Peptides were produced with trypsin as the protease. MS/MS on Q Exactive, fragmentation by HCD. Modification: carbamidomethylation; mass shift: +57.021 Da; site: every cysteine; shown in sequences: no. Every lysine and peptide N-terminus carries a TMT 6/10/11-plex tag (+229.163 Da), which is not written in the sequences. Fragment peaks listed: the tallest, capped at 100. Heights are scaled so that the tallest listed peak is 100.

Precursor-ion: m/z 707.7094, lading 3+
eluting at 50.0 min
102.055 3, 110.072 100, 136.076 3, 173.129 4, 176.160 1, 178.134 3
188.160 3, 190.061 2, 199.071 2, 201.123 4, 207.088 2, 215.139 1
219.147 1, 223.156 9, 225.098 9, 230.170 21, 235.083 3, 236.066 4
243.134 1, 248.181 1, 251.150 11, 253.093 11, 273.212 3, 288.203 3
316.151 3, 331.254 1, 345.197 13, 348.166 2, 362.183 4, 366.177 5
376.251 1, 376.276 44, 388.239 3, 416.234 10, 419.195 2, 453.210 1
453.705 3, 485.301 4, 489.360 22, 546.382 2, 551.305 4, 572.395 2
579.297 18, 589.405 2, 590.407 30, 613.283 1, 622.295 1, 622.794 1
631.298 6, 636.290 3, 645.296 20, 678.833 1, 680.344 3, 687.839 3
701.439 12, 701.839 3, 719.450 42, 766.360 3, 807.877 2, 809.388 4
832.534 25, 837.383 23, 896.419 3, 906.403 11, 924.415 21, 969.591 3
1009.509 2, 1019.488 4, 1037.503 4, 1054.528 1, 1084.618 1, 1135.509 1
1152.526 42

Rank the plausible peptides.
1. N(deam)AYEESLDHLETLK | 99%

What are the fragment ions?
102.055 = imm E, 110.072 = imm H, 136.076 = imm Y, 173.129 = internal-SL-CO, 201.123 = internal-SL, 215.139 = internal-TL, 223.156 = internal-HL-CO, 225.098 = internal-DH-CO, 230.170 = intact tag, 243.134 = internal-LE, 251.150 = internal-HL, 253.093 = internal-DH, 316.151 = internal-SLD, 345.197 = b1, 366.177 = internal-LDH, 376.276 = y1, 388.239 = a2, 416.234 = b2, 453.210 = internal-SLDH, 485.301 = y6 2+, 489.360 = y2, 551.305 = a3, 572.395 = y3-H2O, 579.297 = b3, 590.407 = y3, 636.290 = b9-H2O 2+, 645.296 = b9 2+, 701.439 = y4-H2O, 701.839 = b10 2+, 719.450 = y4, 766.360 = b11 2+, 807.877 = b12-H2O 2+, 809.388 = a5, 832.534 = y5, 837.383 = b5, 896.419 = a6, 906.403 = b6-H2O, 924.415 = b6, 969.591 = y6, 1009.509 = a7, 1019.488 = b7-H2O, 1037.503 = b7, 1084.618 = y7, 1135.509 = b8-NH3, 1152.526 = b8

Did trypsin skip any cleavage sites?
Missed cleavages: none.

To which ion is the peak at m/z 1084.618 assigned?
For m/z 1084.618, the assignment is y7: the last 7 residues (DHLETLK), charge 1+.